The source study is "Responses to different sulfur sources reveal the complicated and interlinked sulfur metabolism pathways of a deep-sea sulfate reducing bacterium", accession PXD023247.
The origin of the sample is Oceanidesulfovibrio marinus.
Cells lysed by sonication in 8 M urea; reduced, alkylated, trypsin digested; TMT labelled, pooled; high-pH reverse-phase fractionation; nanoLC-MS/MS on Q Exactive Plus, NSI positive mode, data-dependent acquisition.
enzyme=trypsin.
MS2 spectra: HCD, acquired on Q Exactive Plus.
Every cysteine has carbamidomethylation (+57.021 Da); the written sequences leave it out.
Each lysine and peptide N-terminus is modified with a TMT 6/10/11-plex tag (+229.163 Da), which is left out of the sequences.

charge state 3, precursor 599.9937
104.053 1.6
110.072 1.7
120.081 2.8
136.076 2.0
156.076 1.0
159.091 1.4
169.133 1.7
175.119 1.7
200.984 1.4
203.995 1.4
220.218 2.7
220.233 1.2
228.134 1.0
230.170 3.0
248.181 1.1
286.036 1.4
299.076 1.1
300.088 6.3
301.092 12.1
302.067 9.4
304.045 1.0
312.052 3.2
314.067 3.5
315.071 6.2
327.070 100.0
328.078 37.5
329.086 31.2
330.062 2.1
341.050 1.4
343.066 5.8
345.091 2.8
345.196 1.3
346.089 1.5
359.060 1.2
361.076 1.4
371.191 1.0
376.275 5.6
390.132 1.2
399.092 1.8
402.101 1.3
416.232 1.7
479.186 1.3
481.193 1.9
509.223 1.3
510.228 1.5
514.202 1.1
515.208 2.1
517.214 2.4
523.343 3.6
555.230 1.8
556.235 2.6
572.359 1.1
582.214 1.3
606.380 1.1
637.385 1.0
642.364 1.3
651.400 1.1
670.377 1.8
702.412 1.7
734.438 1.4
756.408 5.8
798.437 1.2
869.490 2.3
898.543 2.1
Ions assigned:
| m/z | ion |
|---|---|
| 376.275 | y1 +K |
| 523.343 | y2 +F |
| 670.377 | y3 +M(ox) |
| 798.437 | y4 +Q |
| 345.196 | b1 +D |
| 642.364 | b4 +PSL |
| 756.408 | b5 +N |
| 869.490 | b6 +L |
| 606.380 | y3-64 |
| 734.438 | y4-64 |
| 104.053 | immonium M |
| 120.081 | immonium F |
| 230.170 | tag ion |
Best candidate: DPSLNLMQM(ox)FK - fairly confident
Mods: oxidation on M9
Calculated monoisotopic mass: 1796.9571 Da
Backbone bonds with an ion: 8 of 10
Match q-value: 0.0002
Observed mass: 1796.959 Da
Order not shown by the fragments: P2-L4